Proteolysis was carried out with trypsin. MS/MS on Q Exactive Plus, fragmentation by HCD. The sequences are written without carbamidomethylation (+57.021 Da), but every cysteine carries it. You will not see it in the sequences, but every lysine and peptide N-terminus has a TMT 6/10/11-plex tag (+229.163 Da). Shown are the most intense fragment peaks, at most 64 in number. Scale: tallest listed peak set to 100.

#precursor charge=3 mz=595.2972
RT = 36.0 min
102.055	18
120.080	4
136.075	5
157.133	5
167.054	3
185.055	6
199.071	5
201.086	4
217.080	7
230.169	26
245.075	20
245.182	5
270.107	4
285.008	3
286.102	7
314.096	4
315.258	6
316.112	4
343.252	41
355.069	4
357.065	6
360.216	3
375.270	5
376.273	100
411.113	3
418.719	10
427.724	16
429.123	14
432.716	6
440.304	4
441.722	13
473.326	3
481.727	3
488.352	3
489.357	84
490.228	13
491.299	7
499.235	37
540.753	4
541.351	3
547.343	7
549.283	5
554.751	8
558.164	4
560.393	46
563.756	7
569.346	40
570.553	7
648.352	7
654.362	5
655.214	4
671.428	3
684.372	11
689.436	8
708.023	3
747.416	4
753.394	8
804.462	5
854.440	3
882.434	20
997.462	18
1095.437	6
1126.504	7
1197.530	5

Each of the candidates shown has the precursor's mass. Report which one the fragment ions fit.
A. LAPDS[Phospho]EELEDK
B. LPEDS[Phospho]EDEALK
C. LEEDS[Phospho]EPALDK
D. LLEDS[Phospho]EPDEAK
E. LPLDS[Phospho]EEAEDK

Answer: B (LPEDS[Phospho]EDEALK). Matches among the b and y ions: 3 for A, 11 for B, 3 for C, 2 for D and 4 for E.

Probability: 0.99
Assigned peaks:
- y1, 376.273
- y2, 489.357
- y2++, 245.182
- y3, 560.393
- y4, 689.436
- y5, 804.462
- b1, 343.252
- b2, 440.304
- b3, 569.346
- b4, 684.372
- b7, 1095.437
- y4-H2O, 671.428
- b5-H3PO4, 753.394
- b6-H3PO4, 882.434
- b7-H3PO4, 997.462
- b8-H3PO4, 1126.504
- b9-H3PO4, 1197.530
- a1, 315.258
- a3, 541.351
- internal EA, 201.086
- internal ED-CO, 217.080
- internal ED, 245.075
- internal DEA, 316.112
- immonium E, 102.055
- whole tag, 230.169